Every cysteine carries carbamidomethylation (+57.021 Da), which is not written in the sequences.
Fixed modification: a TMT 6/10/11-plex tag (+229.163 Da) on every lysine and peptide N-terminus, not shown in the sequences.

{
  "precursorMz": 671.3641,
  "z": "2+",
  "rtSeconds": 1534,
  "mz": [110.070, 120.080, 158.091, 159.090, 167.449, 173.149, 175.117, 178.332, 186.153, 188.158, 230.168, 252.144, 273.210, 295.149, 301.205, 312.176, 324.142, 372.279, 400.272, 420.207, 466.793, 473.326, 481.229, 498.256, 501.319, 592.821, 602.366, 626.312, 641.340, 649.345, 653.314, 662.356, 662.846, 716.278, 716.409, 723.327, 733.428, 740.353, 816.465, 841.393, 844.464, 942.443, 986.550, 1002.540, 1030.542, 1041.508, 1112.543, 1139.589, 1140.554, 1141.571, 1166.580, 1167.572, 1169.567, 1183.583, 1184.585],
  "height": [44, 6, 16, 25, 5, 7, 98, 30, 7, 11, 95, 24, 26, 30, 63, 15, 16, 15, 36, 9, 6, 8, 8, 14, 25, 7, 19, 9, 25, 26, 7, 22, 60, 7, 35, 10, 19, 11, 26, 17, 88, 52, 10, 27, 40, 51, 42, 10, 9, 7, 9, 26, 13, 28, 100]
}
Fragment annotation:
110.070 Imm-H
158.091 y1-17
159.090 Imm-W
175.117 y1
230.168 cleaved tag
273.210 a1
295.149 y2-17
301.205 b1
312.176 y2
324.142 WH internal
372.279 a2
400.272 b2
473.326 a3
481.229 y3-17
498.256 y3
501.319 b3
602.366 b4
626.312 y4
662.356 prec-18(2+)
662.846 prec-17(2+)
716.409 b5
723.327 y5-17
740.353 y5
816.465 a6
841.393 y6
844.464 b6
942.443 y7
1030.542 b7
1041.508 y8
Rank 1: AVTTNQWHR (high, 99%)
Mods: only the fixed ones; Elemental formula: C56[13C]4H93N18[15N]O16; Calculated mass: 1340.7152 Da; Precursor error: -1.2 ppm; Protein's organism: Homo sapiens; Order taken from the database: none

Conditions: Sample from Homo sapiens. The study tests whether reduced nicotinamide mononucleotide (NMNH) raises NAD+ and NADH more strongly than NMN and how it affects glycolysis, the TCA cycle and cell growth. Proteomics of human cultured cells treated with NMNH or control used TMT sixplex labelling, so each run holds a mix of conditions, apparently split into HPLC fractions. Conditions of this sample: material: cultured cells. Protease used: trypsin. MS instrument: Orbitrap Fusion Lumos | fragmentation: HCD.